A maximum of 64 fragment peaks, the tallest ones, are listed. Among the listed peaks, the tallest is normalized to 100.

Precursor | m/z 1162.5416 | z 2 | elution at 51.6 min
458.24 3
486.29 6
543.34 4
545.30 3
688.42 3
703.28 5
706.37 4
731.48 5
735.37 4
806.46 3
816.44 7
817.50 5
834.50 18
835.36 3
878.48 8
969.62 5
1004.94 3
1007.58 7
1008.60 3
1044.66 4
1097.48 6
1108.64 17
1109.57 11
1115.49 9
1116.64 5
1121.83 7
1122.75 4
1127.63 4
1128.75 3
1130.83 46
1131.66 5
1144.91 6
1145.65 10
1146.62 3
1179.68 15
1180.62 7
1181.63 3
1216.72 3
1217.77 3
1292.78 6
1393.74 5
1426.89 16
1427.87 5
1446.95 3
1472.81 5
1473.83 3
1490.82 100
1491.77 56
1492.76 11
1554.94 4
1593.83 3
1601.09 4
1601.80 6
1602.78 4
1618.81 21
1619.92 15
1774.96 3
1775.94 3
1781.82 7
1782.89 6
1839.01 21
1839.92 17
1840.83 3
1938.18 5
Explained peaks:
y13: 1490.82
y13 13C: 1491.77
y14: 1618.81
y16: 1839.01
b8: 834.50
y9: 1108.64
y16 13C: 1839.92
y10: 1179.68
y14 13C: 1619.92
y9 13C: 1109.57
b11: 1145.65
y7: 878.48
y8: 1007.58
b8-H2O: 816.44
y15: 1781.82
y10 13C: 1180.62
y15 13C: 1782.89
y11: 1292.78
y14-NH3: 1601.80
b5: 486.29
y6: 731.48
y12: 1393.74
y17++: 969.62
y13-H2O: 1472.81
b11-H2O: 1127.63
b7: 706.37
b6: 543.34
y14-NH3 13C: 1602.78
b15: 1593.83
b7-H2O: 688.42
b11 13C: 1146.62
b12: 1216.72
a8: 806.46
y4: 545.30
b8 13C: 835.36
y8 13C: 1008.60
Suggested sequence: MPSAVGYQPTLATEM[Oxidation]GELQER
Assignment confidence: probable, 90%
Mods: oxidation on M15
Molecular formula: C98H158N26O35S2
Precursor mass error: -5.9 ppm
Matched intensity: 70%
Cleavages seen: 13 of 20
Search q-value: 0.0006
Residues the ladder does not order: M1-A4, G16-E17, L18-R21

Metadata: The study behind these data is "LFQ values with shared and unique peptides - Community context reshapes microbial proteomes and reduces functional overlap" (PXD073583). Experimental condition: medium: YCFA medium. The digest was prepared with trypsin. Precursor fragmentation: CID. Expect fragment mass errors of up to 0.5 m/z.